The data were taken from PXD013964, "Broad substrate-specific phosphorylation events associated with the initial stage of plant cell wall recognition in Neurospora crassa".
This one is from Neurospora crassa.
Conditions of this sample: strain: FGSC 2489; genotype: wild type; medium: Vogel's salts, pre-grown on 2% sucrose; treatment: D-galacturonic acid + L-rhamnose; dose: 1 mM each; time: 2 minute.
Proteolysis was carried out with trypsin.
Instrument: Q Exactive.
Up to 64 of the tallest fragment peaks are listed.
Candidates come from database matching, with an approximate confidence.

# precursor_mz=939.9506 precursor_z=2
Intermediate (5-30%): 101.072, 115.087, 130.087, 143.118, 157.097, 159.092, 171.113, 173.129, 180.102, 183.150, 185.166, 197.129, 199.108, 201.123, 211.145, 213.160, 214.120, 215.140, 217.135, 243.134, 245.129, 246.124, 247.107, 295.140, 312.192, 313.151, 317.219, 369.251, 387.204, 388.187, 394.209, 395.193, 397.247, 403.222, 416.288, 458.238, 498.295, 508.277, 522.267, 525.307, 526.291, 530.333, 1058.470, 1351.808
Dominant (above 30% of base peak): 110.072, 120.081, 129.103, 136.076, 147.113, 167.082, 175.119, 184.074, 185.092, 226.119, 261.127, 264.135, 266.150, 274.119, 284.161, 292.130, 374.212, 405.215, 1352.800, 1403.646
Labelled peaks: 175.119 (y1+ +R) | 1058.470 (y9+) | 1403.646 (y12+ +PFT) | 292.130 (b2+ +QY) | 405.215 (b3+ +L) | 274.119 (b2-H2O+) | 387.204 (b3-H2O+) | 388.187 (b3-NH3+) | 458.238 (b4-H2O+) | 101.072 (a1+) | 264.135 (a2+) | 120.081 (immonium F) | 136.076 (immonium Y)
Candidate sequences:
1) QYLAPFTGAC(cam)VGEYFR	80%
2) something else	20%